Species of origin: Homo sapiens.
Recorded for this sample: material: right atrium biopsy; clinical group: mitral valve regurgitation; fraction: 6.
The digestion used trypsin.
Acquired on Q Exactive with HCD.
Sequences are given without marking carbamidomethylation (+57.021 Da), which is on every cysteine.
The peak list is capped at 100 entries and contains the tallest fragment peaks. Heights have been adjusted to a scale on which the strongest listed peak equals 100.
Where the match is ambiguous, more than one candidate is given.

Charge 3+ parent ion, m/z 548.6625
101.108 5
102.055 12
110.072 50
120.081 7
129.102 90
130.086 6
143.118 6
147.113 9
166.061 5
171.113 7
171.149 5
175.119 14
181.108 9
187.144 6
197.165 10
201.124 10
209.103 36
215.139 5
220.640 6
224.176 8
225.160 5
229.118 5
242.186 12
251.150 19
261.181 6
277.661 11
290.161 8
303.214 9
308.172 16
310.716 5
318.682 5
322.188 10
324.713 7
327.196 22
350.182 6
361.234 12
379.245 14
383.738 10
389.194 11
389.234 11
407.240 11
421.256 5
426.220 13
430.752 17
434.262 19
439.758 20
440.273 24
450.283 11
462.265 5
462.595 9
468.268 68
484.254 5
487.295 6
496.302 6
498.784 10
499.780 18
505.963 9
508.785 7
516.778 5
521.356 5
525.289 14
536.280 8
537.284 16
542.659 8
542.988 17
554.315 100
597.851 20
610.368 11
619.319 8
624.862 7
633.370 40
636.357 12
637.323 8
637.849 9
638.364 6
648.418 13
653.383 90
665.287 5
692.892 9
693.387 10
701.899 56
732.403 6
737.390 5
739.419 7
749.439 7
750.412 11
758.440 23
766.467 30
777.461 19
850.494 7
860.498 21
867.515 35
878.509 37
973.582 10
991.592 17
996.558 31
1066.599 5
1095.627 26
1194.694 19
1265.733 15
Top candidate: KLHAVVETLVNHRK [near certain, 99%]
Precursor error: +1.6 ppm
Intensity explained: 85%
Bond coverage: 13 of 13
From protein: Sorting nexin-1 (SNX1, Q13596)
Taxon: Homo sapiens
Order not fixed by the main ion series: none
Explained peaks:
101.108,a1
102.055,imm E
110.072,imm H
129.102,y1-H2O
130.086,y1-NH3
143.118,AV-CO internal
147.113,y1
171.113,AV internal
181.108,HA-CO internal
187.144,TL-CO internal
201.124,VE-CO internal
209.103,HA internal
215.139,TL internal
220.640,y3^2
224.176,b2-H2O
225.160,b2-NH3
229.118,VE internal
242.186,b2
251.150,LH internal
277.661,y4^2
303.214,y2
308.172,HAV internal
318.682,y5-NH3^2
322.188,LHA internal
324.713,b6^2
327.196,y5^2
361.234,b3-H2O
379.245,b3
383.738,y6^2
389.234,b7^2
407.240,HAVV internal
421.256,LHAV internal
430.752,b8-H2O^2
434.262,y7^2
439.758,b8^2
440.273,y3
450.283,b4
468.268,y12^3
487.295,b9-H2O^2
496.302,b9^2
498.784,y8^2
505.963,y13^3
537.284,y4-NH3
542.659,prec-H2O^3
542.988,prec-NH3^3
554.315,y4
597.851,y10^2
624.862,y11-NH3^2
633.370,y11^2
636.357,y5-NH3
648.418,b6
653.383,y5
692.892,y12-H2O^2
693.387,y12-NH3^2
701.899,y12^2
749.439,b13^2
758.440,y13^2
766.467,y6
777.461,b7
850.494,y7-NH3
860.498,b8-H2O
867.515,y7
878.509,b8
973.582,b9-H2O
991.592,b9
996.558,y8
1095.627,y9
1194.694,y10
1265.733,y11